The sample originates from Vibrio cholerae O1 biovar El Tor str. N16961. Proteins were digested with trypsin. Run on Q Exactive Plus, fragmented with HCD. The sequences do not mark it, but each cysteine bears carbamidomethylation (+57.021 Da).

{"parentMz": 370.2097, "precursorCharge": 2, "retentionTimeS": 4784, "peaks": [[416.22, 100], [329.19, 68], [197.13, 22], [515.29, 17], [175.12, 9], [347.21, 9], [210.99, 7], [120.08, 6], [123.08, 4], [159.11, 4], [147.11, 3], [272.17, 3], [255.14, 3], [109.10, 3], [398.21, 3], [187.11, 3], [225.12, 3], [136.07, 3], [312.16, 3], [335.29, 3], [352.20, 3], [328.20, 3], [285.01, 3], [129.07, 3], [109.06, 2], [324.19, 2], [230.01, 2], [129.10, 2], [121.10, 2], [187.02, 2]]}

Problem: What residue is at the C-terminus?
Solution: Arginine, symbol R.

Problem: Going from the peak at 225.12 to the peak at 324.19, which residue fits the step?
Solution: Gap: 99.07 | Match: valine (V) | Residue mass: 99.07

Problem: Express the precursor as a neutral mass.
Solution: 738.405 Da [(m/z − 1.00728) × 2].

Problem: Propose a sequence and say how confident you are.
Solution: [Gln->pyro-Glu]-QIVSGPR
Chance of being right: 0.99
Other possibilities: -

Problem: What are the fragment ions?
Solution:
416.22 y4
329.19 y3
197.13 a2
515.29 y5
175.12 y1
159.11 internal VS-CO
272.17 y2
255.14 y2-NH3
398.21 y4-H2O
187.11 internal VS
225.12 b2
312.16 y3-NH3
324.19 b3